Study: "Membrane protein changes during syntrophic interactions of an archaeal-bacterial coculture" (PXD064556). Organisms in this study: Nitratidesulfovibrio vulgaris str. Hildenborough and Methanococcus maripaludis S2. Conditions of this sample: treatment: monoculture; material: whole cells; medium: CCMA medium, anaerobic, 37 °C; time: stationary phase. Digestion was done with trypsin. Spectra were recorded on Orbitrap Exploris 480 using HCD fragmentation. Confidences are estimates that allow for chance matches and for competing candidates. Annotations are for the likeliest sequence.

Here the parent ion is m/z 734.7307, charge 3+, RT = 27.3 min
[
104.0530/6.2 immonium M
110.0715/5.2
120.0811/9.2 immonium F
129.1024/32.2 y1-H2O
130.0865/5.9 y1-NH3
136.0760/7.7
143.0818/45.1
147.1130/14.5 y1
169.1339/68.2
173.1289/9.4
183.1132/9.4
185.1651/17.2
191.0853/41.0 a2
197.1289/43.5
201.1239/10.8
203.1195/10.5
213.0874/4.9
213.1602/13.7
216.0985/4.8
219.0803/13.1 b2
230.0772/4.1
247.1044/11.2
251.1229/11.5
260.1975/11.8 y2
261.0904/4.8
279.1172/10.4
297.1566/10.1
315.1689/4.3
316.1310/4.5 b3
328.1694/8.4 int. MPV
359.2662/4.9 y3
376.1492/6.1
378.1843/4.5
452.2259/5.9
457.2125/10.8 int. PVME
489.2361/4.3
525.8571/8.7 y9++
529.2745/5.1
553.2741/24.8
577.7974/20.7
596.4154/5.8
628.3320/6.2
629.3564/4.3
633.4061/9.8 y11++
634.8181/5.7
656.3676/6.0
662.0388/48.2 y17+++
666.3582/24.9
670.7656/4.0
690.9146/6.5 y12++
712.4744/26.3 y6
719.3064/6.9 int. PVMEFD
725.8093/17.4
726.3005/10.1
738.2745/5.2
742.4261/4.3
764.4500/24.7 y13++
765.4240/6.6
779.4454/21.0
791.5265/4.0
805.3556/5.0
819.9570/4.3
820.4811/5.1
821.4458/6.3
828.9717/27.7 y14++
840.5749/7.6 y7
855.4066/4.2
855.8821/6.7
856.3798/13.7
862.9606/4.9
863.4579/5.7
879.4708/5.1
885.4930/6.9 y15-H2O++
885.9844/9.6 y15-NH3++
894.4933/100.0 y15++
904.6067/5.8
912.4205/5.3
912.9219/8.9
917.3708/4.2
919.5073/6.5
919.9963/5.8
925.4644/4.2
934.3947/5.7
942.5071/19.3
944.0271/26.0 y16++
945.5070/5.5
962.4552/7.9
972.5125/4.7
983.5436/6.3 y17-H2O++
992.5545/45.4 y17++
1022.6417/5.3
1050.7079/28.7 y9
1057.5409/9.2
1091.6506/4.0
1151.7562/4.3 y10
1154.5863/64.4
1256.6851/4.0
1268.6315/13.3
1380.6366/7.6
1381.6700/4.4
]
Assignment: SMPVMEFDNTPIKPQKVIK
Reliability: firm, 99%
Mass error: +5.2 ppm | Intensity explained: 42% | Backbone bonds with an ion: 14 of 18 | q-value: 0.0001 | Taxon: Methanococcus maripaludis | Precursor neutral mass: 2201.170 Da | Residues whose order the peaks leave open: S1-M2, P11-I12, P14-K16
Apparently also in the isolation window: VTNPDYLITYNR/2 at m/z 734.88, with b2 201.1239, b3 315.1689, y3 452.2259, y4 553.2741, y5 666.3582, y6 779.4454, y7 942.5071, y8 1057.5409, y9 1154.5863, y10 1268.6315